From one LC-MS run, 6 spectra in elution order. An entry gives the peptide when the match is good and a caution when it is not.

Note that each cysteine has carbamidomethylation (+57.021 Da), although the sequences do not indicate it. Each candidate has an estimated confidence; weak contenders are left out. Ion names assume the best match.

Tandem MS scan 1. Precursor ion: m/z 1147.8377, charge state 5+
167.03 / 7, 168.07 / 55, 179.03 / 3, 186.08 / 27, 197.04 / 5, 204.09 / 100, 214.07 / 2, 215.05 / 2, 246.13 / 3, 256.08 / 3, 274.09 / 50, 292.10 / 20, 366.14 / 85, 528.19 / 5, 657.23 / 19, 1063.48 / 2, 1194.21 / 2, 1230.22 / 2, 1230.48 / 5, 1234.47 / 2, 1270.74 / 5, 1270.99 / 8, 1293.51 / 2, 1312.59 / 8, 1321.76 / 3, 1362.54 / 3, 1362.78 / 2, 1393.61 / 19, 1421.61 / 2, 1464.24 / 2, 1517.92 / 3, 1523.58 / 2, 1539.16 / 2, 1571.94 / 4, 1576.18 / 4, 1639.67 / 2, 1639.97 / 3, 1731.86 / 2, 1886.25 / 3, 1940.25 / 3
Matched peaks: none
Putative peptide: unknown

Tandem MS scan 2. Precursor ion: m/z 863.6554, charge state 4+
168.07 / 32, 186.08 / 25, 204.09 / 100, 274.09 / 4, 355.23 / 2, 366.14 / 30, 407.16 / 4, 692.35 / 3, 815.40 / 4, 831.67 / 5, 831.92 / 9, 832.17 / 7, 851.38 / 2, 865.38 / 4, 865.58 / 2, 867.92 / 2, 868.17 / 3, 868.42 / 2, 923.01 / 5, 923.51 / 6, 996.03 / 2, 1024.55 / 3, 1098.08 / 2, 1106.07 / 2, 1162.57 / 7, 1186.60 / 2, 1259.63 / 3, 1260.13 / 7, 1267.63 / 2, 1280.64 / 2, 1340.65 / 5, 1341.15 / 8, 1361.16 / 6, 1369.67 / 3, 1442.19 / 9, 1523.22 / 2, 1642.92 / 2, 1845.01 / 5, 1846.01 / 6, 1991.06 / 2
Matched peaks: none
Putative peptide: unidentified

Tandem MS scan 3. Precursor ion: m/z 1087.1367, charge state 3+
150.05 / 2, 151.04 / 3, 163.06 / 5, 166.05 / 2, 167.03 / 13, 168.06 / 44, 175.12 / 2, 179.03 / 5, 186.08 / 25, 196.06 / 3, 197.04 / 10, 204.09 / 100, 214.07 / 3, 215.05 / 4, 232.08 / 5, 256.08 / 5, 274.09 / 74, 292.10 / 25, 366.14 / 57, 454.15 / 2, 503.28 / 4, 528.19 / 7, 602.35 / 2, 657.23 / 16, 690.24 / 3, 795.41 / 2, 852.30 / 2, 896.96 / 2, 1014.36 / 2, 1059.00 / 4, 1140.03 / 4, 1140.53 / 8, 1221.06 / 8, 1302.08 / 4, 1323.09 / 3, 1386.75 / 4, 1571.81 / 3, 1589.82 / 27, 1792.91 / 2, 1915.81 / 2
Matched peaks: none
Putative peptide: unidentified

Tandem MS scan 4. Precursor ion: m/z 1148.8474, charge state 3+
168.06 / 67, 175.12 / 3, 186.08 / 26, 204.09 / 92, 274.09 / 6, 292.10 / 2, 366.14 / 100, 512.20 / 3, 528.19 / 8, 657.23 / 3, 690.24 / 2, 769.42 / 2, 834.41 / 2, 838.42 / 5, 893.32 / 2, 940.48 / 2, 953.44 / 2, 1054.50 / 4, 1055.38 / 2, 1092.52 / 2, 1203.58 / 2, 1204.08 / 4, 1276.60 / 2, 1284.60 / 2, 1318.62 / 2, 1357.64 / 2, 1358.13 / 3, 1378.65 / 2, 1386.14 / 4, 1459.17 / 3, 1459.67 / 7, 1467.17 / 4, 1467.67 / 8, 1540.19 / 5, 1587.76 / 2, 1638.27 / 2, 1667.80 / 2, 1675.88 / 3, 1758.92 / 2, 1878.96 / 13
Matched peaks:
175.12,y1 +R
838.42,y6
953.44,y7 +D
1054.50,y8 +T
168.06,HexNAc-2H2O
186.08,HexNAc-H2O
204.09,HexNAc
366.14,HexHexNAc
512.20,HexHexNAcFuc
528.19,Hex2HexNAc
1203.58,Y4 2+
1284.60,Y5 2+
1675.88,Y0
1878.96,Y1
1204.08,Y4 2+ 13C
Putative peptide: VLPVNVTDYCQLVR, glycosylated (about 1769 Da of glycan, composition uncertain)
Match confidence: highly likely

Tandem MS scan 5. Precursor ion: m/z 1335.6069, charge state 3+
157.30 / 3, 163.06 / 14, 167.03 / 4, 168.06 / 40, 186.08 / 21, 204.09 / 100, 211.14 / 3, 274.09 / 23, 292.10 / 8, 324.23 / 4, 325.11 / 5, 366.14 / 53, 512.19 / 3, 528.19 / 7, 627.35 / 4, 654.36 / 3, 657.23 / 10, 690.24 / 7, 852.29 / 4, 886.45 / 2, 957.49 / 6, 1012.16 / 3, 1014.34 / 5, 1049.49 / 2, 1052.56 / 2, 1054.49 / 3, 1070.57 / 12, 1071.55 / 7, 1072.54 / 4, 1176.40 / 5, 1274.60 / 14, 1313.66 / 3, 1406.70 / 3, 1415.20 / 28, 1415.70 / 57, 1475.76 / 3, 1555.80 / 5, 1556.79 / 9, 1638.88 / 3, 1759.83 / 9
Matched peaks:
627.35,b6
886.45,b8 +MQ
957.49,b9 +A
1070.57,b10 +L
1555.80,b15
1054.49,y10-NH3
1052.56,b10-H2O
168.06,HexNAc-2H2O
186.08,HexNAc-H2O
204.09,HexNAc
366.14,HexHexNAc
528.19,Hex2HexNAc
1313.66,Y0 2+
1415.20,Y1 2+
1759.83,Y5 2+
211.14,int. PL
324.23,int. PLL
654.36,int. PLLMQA
1415.70,Y1 2+ 13C
1556.79,b15 13C
Putative peptide: MATPLLMQALPM[Oxidation]GALPQGPMQNATK plus an N-glycan near 1378 Da; its composition is open
Match confidence: highly likely

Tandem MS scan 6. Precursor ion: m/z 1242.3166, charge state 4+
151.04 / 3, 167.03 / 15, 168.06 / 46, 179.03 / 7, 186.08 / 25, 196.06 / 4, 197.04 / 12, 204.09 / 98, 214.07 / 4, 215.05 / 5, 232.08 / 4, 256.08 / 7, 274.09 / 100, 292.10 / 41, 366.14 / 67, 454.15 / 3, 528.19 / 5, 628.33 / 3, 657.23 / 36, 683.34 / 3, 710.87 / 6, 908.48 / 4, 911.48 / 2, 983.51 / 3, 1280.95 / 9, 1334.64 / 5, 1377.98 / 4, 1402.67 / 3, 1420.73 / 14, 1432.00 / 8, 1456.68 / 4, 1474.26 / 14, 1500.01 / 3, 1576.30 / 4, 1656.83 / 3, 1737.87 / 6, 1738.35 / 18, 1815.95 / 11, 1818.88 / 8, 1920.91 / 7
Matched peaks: none
Putative peptide: unknown

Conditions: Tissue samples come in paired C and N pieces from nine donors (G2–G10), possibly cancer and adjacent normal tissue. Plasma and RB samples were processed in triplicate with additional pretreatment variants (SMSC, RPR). Enzyme: trypsin. Ions fragmented via HCD.